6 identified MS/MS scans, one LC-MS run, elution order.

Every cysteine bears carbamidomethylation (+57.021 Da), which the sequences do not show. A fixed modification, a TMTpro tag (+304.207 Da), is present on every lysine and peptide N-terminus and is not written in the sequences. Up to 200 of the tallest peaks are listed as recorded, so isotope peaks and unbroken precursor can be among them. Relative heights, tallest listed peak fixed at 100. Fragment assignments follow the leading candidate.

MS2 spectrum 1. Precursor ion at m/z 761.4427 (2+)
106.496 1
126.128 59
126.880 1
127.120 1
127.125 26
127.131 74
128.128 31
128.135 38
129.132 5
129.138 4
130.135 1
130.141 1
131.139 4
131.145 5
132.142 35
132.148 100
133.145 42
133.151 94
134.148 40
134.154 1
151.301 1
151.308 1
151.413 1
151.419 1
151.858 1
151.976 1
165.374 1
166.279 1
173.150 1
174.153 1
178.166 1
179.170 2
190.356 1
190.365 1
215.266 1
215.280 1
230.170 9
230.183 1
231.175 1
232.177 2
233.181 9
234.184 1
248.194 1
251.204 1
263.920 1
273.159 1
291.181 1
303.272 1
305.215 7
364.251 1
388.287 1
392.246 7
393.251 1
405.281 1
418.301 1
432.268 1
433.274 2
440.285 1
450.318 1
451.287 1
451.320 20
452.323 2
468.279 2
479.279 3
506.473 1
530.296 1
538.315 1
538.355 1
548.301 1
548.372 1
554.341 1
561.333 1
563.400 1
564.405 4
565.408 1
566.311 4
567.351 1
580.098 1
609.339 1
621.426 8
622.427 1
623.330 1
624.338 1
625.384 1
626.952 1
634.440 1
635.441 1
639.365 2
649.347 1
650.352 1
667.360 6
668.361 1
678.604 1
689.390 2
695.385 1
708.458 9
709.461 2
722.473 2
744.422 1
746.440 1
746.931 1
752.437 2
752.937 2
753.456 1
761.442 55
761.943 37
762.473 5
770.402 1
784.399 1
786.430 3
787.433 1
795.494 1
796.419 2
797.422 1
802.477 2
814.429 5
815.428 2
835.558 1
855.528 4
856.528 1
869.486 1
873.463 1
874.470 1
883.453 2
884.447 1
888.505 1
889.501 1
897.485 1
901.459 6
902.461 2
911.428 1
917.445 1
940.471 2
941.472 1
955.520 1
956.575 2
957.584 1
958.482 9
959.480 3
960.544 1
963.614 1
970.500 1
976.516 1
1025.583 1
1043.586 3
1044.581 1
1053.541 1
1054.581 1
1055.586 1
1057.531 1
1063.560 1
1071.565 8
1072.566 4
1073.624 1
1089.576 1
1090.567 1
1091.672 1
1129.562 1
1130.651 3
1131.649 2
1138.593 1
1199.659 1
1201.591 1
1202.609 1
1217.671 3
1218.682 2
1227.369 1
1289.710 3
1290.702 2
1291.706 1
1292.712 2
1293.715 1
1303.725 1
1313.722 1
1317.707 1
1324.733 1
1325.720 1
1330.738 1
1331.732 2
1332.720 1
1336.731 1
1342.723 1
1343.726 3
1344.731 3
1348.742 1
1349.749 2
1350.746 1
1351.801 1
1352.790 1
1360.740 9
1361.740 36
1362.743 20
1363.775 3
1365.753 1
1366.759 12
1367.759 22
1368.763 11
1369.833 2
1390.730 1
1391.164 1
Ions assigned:
126.128  reporter
127.120  reporter
127.125  reporter
127.131  reporter
128.128  reporter
128.135  reporter
129.132  reporter
129.138  reporter
130.135  reporter
130.141  reporter
131.139  reporter
131.145  reporter
132.142  reporter
132.148  reporter
133.145  reporter
133.151  reporter
134.148  reporter
134.154  reporter
305.215  tag ion
364.251  a(1)
392.246  b(1)
393.251  b(1) isotope
451.287  a(2)
451.320  y(1)
452.323  y(1) isotope
479.279  b(2)
538.315  a(3)
548.301  b(3)-H2O
564.405  y(2)
565.408  y(2) isotope
566.311  b(3)
621.426  y(3)
622.427  y(3) isotope
639.365  a(4)
649.347  b(4)-H2O
650.352  b(4)-H2O isotope
667.360  b(4)
668.361  b(4) isotope
708.458  y(4)
709.461  y(4) isotope
752.437  parent-H2O++
752.937  parent-H2O++ isotope
761.442  parent++
761.943  parent++ isotope
786.430  a(5)
787.433  a(5) isotope
796.419  b(5)-H2O
797.422  b(5)-H2O isotope
814.429  b(5)
815.428  b(5) isotope
855.528  y(5)
856.528  y(5) isotope
873.463  a(6)
874.470  a(6) isotope
883.453  b(6)-H2O
901.459  b(6)
902.461  b(6) isotope
940.471  b(7)-H2O
941.472  b(7)-H2O isotope
956.575  y(6)
957.584  y(6) isotope
958.482  b(7)
959.480  b(7) isotope
1071.565  b(8)
1072.566  b(8) isotope
Peptide call: SSSTFSGIK
How sure: very high, 99%

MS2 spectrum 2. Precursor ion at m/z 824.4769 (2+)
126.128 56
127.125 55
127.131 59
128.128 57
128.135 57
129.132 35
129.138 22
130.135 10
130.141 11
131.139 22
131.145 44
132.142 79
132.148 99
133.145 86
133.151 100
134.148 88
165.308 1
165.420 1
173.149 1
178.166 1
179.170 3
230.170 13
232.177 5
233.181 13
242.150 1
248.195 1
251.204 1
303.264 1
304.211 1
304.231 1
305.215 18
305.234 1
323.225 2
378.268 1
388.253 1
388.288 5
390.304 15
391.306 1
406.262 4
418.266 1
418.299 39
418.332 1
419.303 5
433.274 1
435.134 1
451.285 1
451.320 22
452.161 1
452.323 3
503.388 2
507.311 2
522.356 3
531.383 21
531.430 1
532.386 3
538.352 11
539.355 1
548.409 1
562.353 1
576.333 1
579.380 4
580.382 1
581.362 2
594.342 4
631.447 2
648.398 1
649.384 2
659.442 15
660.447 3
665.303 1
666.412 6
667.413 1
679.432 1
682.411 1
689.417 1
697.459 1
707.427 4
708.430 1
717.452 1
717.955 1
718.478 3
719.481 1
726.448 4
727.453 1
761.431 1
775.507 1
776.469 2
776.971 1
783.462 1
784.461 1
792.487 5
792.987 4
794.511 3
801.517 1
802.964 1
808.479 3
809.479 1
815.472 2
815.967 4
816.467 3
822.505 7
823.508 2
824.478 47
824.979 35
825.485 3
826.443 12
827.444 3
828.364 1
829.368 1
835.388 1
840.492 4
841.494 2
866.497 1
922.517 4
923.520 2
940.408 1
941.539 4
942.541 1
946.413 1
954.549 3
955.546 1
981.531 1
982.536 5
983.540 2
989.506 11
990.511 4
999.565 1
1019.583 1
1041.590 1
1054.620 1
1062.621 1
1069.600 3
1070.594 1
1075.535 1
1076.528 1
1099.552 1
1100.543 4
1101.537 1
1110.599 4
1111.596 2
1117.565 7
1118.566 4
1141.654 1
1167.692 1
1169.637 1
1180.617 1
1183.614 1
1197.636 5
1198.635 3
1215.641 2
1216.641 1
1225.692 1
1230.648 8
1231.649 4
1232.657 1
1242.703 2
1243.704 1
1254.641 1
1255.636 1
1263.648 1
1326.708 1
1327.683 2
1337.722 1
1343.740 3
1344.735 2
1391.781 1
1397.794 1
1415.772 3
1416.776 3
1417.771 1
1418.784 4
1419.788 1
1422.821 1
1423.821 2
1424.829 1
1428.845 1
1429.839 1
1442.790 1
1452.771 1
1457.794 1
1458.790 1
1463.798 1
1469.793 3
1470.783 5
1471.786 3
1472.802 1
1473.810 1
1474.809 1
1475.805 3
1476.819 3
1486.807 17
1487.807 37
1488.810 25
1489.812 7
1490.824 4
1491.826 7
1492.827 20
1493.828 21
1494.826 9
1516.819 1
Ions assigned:
126.128  reporter
127.125  reporter
127.131  reporter
128.128  reporter
128.135  reporter
129.132  reporter
129.138  reporter
130.135  reporter
130.141  reporter
131.139  reporter
131.145  reporter
132.142  reporter
132.148  reporter
133.145  reporter
133.151  reporter
134.148  reporter
242.150  IQ internal
305.215  tag ion
390.304  a(1)
391.306  a(1) isotope
418.299  b(1)
419.303  b(1) isotope
451.320  y(1)
452.161  QYC internal
452.323  y(1) isotope
503.388  a(2)
531.383  b(2)
532.386  b(2) isotope
538.352  y(2)
539.355  y(2) isotope
631.447  a(3)
648.398  y(3)-H2O
649.384  y(3)-NH3
659.442  b(3)
660.447  b(3) isotope
666.412  y(3)
667.413  y(3) isotope
794.511  a(4)
815.472  parent-H2O++
815.967  parent-NH3++
816.467  parent-NH3++ isotope
822.505  b(4)
823.508  b(4) isotope
824.478  parent++
824.979  parent++ isotope
825.485  parent++ 2nd isotope
826.443  y(4)
827.444  y(4) isotope
982.536  b(5)
983.540  b(5) isotope
989.506  y(5)
990.511  y(5) isotope
1099.552  y(6)-H2O
1100.543  y(6)-NH3
1101.537  y(6)-NH3 isotope
1110.599  b(6)
1111.596  b(6) isotope
1117.565  y(6)
1118.566  y(6) isotope
1169.637  a(7)
1197.636  b(7)
1198.635  b(7) isotope
1230.648  y(7)
1231.649  y(7) isotope
1232.657  y(7) 2nd isotope
Peptide call: LIQYCQSK
How sure: very high, 99%

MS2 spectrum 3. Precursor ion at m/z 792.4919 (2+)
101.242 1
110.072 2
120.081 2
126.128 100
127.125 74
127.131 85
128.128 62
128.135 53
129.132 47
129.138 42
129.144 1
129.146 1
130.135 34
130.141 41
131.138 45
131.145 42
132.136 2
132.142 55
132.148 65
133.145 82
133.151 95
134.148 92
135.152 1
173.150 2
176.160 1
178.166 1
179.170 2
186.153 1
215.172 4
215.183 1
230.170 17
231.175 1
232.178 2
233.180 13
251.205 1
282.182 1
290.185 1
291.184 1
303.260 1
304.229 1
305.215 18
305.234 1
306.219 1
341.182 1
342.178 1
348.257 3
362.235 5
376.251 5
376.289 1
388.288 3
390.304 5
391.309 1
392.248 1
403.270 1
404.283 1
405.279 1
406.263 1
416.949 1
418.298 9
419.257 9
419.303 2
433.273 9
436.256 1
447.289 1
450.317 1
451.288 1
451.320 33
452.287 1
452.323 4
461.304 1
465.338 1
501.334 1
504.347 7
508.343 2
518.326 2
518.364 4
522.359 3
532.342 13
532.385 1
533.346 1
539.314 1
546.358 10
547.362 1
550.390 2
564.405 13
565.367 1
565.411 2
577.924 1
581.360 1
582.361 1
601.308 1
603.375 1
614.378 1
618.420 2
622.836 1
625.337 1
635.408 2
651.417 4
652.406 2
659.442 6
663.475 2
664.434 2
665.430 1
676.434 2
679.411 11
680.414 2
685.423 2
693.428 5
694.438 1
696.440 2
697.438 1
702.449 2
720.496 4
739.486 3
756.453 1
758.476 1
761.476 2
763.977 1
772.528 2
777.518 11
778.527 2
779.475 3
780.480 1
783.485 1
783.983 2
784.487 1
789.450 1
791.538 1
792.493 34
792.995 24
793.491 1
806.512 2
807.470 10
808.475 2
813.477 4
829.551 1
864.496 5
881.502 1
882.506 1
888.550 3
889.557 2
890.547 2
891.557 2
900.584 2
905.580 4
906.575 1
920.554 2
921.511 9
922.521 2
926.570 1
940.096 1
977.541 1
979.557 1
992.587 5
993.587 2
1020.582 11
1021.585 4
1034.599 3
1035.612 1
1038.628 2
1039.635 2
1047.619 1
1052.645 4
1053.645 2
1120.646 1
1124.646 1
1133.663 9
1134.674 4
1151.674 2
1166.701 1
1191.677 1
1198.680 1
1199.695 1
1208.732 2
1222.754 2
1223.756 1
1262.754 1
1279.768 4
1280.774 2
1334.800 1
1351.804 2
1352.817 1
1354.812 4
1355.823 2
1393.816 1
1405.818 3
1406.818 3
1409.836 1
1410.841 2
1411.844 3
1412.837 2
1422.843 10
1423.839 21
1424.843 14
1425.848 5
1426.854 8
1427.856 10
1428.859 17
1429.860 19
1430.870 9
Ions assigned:
120.081  imm(F)
126.128  reporter
127.125  reporter
127.131  reporter
128.128  reporter
128.135  reporter
129.132  reporter
129.138  reporter
129.144  reporter
130.135  reporter
130.141  reporter
131.138  reporter
131.145  reporter
132.136  reporter
132.142  reporter
132.148  reporter
133.145  reporter
133.151  reporter
134.148  reporter
135.152  reporter
305.215  tag ion
306.219  tag ion isotope
342.178  QGGV internal
362.235  b(1)
419.257  b(2)
451.320  y(1)
452.323  y(1) isotope
504.347  a(3)
532.342  b(3)
533.346  b(3) isotope
564.405  y(2)
565.411  y(2) isotope
651.417  a(4)
663.475  y(3)
679.411  b(4)
680.414  b(4) isotope
720.496  y(4)
777.518  y(5)
778.527  y(5) isotope
779.475  a(5)
780.480  a(5) isotope
783.485  parent-H2O++
783.983  parent-NH3++
784.487  parent-NH3++ isotope
792.493  parent++
792.995  parent++ isotope
793.491  parent++ 2nd isotope
807.470  b(5)
808.475  b(5) isotope
864.496  b(6)
888.550  y(6)-NH3
889.557  y(6)-NH3 isotope
905.580  y(6)
921.511  b(7)
922.521  b(7) isotope
992.587  a(8)
993.587  a(8) isotope
1020.582  b(8)
1021.585  b(8) isotope
1052.645  y(7)
1053.645  y(7) isotope
1133.663  b(9)
1134.674  b(9) isotope
1222.754  y(9)
1223.756  y(9) isotope
Peptide call: GGLFQGGVLK
How sure: very high, 99%

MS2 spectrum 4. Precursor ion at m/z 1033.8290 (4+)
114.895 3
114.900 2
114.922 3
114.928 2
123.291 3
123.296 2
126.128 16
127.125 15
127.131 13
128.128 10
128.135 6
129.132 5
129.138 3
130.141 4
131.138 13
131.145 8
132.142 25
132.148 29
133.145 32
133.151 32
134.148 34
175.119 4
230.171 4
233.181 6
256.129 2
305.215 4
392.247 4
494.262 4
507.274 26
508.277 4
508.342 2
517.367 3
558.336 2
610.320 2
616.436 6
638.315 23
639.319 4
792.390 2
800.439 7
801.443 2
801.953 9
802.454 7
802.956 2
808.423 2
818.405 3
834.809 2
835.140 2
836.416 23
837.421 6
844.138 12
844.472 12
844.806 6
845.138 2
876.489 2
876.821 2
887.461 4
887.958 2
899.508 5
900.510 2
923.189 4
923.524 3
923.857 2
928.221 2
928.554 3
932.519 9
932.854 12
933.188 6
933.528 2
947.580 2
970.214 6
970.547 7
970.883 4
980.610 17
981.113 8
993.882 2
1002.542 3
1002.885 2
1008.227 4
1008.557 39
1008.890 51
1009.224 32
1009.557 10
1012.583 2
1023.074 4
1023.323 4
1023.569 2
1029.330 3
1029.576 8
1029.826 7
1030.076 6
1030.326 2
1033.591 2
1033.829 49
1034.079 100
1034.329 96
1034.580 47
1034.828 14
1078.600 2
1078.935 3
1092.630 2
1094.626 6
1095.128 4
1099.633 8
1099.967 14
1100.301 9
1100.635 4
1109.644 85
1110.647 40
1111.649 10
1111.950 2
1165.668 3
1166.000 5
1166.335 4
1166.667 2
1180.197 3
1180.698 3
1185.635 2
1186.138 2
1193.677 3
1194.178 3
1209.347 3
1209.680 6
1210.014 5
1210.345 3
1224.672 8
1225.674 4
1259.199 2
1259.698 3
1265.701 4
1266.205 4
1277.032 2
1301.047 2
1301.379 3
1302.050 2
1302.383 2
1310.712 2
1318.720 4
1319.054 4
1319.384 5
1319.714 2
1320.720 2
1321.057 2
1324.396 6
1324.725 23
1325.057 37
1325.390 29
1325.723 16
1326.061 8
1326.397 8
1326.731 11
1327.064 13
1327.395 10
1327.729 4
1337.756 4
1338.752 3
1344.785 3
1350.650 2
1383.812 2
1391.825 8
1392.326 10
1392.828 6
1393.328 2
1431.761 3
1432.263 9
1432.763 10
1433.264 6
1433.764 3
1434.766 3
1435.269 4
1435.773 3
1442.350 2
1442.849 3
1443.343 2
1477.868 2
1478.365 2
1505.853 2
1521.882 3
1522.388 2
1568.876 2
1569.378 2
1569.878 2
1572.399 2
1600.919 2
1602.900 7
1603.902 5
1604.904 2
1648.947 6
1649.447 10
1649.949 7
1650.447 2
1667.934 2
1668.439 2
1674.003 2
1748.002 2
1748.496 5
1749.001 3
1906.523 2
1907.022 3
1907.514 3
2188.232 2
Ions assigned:
126.128  reporter
127.125  reporter
127.131  reporter
128.128  reporter
128.135  reporter
129.132  reporter
129.138  reporter
130.141  reporter
131.138  reporter
131.145  reporter
132.142  reporter
132.148  reporter
133.145  reporter
133.151  reporter
134.148  reporter
175.119  y(1)
256.129  TPG internal
305.215  tag ion
392.247  b(1)
494.262  PPAID internal
507.274  b(2)
508.277  b(2) isotope
558.336  y(6)
610.320  a(3)
638.315  b(3)
639.319  b(3) isotope
800.439  y(8)
801.443  y(8) isotope
801.953  y(16)++
802.454  y(16)++ isotope
802.956  y(16)++ 2nd isotope
808.423  a(5)
818.405  b(5)-H2O
836.416  b(5)
837.421  b(5) isotope
844.138  b(20)+++
844.472  b(20)+++ isotope
844.806  b(20)+++ 2nd isotope
845.138  b(20)+++ 3rd isotope
876.489  b(21)+++
876.821  b(21)+++ isotope
887.461  b(15)++
887.958  b(15)++ isotope
899.508  y(9)
900.510  y(9) isotope
928.221  y(25)+++
928.554  y(25)+++ isotope
932.519  b(23)+++
932.854  b(23)+++ isotope
933.188  b(23)+++ 2nd isotope
933.528  b(23)+++ 3rd isotope
970.214  b(24)+++
970.547  b(24)+++ isotope
970.883  b(24)+++ 2nd isotope
1008.557  b(25)+++
1008.890  b(25)+++ isotope
1009.224  b(25)+++ 2nd isotope
1009.557  b(25)+++ 3rd isotope
1012.583  y(10)
1029.330  parent-H2O++++
1029.576  parent-NH3++++
1029.826  parent-NH3++++ isotope
1030.076  parent-NH3++++ 2nd isotope
1030.326  parent-NH3++++ 3rd isotope
1033.829  parent++++
1034.079  parent++++ isotope
1034.329  parent++++ 2nd isotope
1034.580  parent++++ 3rd isotope
1078.600  b(27)+++
1078.935  b(27)+++ isotope
1099.633  y(31)+++
1099.967  y(31)+++ isotope
1100.301  y(31)+++ 2nd isotope
1100.635  y(31)+++ 3rd isotope
1109.644  y(11)
1110.647  y(11) isotope
1111.649  y(11) 2nd isotope
1165.668  y(33)+++
1166.000  y(33)+++ isotope
1166.335  y(33)+++ 2nd isotope
1166.667  y(33)+++ 3rd isotope
1180.197  y(21)++
1180.698  y(21)++ isotope
1209.347  y(34)+++
1209.680  y(34)+++ isotope
1210.014  y(34)+++ 2nd isotope
1210.345  y(34)+++ 3rd isotope
1224.672  y(12)
1225.674  y(12) isotope
1265.701  b(20)++
1266.205  b(20)++ isotope
1337.756  y(13)
1338.752  y(13) isotope
1350.650  b(11)
1391.825  y(25)++
1392.326  y(25)++ isotope
1392.828  y(25)++ 2nd isotope
1393.328  y(25)++ 3rd isotope
1442.350  y(26)++
1442.849  y(26)++ isotope
1443.343  y(26)++ 2nd isotope
1477.868  y(27)++
1478.365  y(27)++ isotope
1505.853  y(15)
1602.900  y(16)
1603.902  y(16) isotope
1604.904  y(16) 2nd isotope
1648.947  y(31)++
1649.447  y(31)++ isotope
1649.949  y(31)++ 2nd isotope
1650.447  y(31)++ 3rd isotope
1748.002  y(33)++
1748.496  y(33)++ isotope
1749.001  y(33)++ 2nd isotope
Peptide call: SDMPTPGTSATPGLRPGLGKPPAIDPLVNQAAAGLR
How sure: very high, 99%

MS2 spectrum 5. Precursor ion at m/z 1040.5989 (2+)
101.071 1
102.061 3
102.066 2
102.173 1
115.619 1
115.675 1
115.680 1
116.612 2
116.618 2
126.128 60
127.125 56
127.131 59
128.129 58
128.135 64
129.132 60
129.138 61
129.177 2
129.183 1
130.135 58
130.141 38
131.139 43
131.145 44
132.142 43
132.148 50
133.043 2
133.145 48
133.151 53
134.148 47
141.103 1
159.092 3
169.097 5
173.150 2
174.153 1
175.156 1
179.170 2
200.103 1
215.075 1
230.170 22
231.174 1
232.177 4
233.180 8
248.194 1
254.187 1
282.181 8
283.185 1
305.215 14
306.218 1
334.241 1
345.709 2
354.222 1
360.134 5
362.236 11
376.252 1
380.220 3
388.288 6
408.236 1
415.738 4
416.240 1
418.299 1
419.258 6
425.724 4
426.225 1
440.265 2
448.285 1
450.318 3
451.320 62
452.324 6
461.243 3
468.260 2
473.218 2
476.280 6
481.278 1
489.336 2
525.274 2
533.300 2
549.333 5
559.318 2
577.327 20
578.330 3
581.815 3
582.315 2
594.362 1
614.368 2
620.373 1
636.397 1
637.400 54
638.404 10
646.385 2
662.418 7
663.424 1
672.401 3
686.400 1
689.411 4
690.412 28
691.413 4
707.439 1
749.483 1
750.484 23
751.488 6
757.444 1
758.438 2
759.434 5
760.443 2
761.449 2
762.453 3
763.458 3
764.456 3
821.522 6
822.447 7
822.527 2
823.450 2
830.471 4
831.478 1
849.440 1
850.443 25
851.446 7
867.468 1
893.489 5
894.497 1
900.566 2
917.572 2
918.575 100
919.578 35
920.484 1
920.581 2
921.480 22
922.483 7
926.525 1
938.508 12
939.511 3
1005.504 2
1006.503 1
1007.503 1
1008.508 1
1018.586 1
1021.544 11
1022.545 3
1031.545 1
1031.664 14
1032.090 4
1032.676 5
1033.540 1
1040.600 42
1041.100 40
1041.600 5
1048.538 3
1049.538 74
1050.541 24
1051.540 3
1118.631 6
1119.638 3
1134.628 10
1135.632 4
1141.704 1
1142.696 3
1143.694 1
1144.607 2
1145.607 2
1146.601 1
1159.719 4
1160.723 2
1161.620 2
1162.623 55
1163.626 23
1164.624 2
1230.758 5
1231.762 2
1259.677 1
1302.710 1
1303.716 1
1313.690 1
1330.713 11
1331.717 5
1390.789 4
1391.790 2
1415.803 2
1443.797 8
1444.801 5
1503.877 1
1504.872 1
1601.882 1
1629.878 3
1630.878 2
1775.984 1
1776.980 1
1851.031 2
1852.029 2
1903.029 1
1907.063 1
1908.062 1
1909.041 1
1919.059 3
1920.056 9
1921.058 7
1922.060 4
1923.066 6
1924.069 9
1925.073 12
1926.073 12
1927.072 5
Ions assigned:
101.071  imm(Q)
126.128  reporter
127.125  reporter
127.131  reporter
128.129  reporter
128.135  reporter
129.132  reporter
129.138  reporter
130.135  reporter
130.141  reporter
131.139  reporter
131.145  reporter
132.142  reporter
132.148  reporter
133.043  imm(C(cam))
133.145  reporter
133.151  reporter
134.148  reporter
141.103  PA-CO internal
159.092  imm(W)
169.097  PA internal
200.103  AQ internal
282.181  LPA internal
283.185  LPA internal isotope
305.215  tag ion
306.218  tag ion isotope
334.241  a(1)
360.134  CAQ internal
362.236  b(1)
419.258  b(2)
448.285  a(3)
451.320  y(1)
452.324  y(1) isotope
468.260  PALW internal
473.218  LCAQ internal
476.280  b(3)
549.333  a(4)
559.318  b(4)-H2O
577.327  b(4)
578.330  b(4) isotope
620.373  y(2)-NH3
637.400  y(2)
638.404  y(2) isotope
662.418  a(5)
663.424  a(5) isotope
672.401  b(5)-H2O
690.412  b(5)
691.413  b(5) isotope
750.484  y(3)
751.488  y(3) isotope
821.522  y(4)
822.447  a(6)
822.527  y(4) isotope
823.450  a(6) isotope
850.443  b(6)
851.446  b(6) isotope
893.489  a(7)
894.497  a(7) isotope
918.575  y(5)
919.578  y(5) isotope
920.581  y(5) 2nd isotope
921.480  b(7)
922.483  b(7) isotope
1021.544  a(8)
1022.545  a(8) isotope
1031.664  y(6)
1032.090  parent-NH3++
1032.676  y(6) isotope
1040.600  parent++
1041.100  parent++ isotope
1041.600  parent++ 2nd isotope
1049.538  b(8)
1050.541  b(8) isotope
1051.540  b(8) 2nd isotope
1134.628  a(9)
1135.632  a(9) isotope
1142.696  y(7)-NH3
1143.694  y(7)-NH3 isotope
1144.607  b(9)-H2O
1145.607  b(9)-NH3
1146.601  b(9)-NH3 isotope
1159.719  y(7)
1160.723  y(7) isotope
1162.623  b(9)
1163.626  b(9) isotope
1164.624  b(9) 2nd isotope
1230.758  y(8)
1231.762  y(8) isotope
1259.677  b(10)
1302.710  a(11)
1303.716  a(11) isotope
1313.690  b(11)-NH3
1330.713  b(11)
1331.717  b(11) isotope
1390.789  y(9)
1391.790  y(9) isotope
1415.803  a(12)
1443.797  b(12)
1444.801  b(12) isotope
1503.877  y(10)
1504.872  y(10) isotope
1601.882  a(13)
1629.878  b(13)
1630.878  b(13) isotope
Peptide call: GGGTLCAQLPALWK
How sure: very high, 99%

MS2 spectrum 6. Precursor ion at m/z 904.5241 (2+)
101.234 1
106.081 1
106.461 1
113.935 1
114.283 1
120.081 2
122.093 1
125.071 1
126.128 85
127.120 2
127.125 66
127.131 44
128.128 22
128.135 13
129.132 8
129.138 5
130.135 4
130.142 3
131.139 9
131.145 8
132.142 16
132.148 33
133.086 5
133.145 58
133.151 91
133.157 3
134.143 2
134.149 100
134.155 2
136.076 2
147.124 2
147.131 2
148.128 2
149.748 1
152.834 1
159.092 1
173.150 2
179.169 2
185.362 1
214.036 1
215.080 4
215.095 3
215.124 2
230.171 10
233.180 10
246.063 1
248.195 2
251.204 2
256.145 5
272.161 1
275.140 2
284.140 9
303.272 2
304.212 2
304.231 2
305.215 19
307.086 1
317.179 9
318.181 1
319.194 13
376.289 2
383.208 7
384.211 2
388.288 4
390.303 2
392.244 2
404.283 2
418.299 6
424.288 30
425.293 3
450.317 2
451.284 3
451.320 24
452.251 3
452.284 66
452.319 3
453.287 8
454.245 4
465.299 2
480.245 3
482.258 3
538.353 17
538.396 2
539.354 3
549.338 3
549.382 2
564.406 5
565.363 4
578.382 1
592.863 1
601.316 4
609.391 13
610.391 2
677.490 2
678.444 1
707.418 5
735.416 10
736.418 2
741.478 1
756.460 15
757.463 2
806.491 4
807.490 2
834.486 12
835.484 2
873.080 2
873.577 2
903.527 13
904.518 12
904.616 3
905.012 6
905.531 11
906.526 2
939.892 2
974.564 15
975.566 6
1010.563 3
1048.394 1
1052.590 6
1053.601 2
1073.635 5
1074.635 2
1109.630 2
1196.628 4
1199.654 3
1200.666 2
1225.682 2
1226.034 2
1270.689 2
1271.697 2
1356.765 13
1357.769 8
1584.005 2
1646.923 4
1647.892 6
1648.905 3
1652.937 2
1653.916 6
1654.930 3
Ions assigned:
120.081  imm(F)
126.128  reporter
127.120  reporter
127.125  reporter
127.131  reporter
128.128  reporter
128.135  reporter
129.132  reporter
129.138  reporter
130.135  reporter
130.142  reporter
131.139  reporter
131.145  reporter
132.142  reporter
132.148  reporter
133.145  reporter
133.151  reporter
133.157  reporter
134.143  reporter
134.149  reporter
134.155  reporter
159.092  imm(W)
256.145  PW-CO internal
284.140  PW internal
305.215  tag ion
318.181  VAF internal
383.208  PWV internal
384.211  PWV internal isotope
424.288  a(1)
425.293  a(1) isotope
451.320  y(1)
452.284  b(1)
452.319  y(1) isotope
453.287  b(1) isotope
454.245  PWVA internal
538.353  y(2)
539.354  y(2) isotope
549.338  b(2)
601.316  PWVAF internal
609.391  y(3)
610.391  y(3) isotope
707.418  a(3)
735.416  b(3)
736.418  b(3) isotope
756.460  y(4)
757.463  y(4) isotope
806.491  a(4)
807.490  a(4) isotope
834.486  b(4)
835.484  b(4) isotope
904.518  parent++
905.012  parent++ isotope
974.564  y(6)
975.566  y(6) isotope
1052.590  b(6)
1053.601  b(6) isotope
1073.635  y(7)
1074.635  y(7) isotope
1199.654  b(7)
1200.666  b(7) isotope
1270.689  b(8)
1271.697  b(8) isotope
1356.765  y(9)
1357.769  y(9) isotope
Peptide call: FPWVAFFASK
How sure: very high, 99%

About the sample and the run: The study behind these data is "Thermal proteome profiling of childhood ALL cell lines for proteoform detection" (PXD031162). Taxon: Homo sapiens. The sample: material: cells; health: childhood B cell precursor acute lymphoblastic leukemia; extract: soluble protein after heat treatment; fraction: 56. Proteins were subjected to digestion with trypsin. Instrument and fragmentation method: Q Exactive HF, HCD.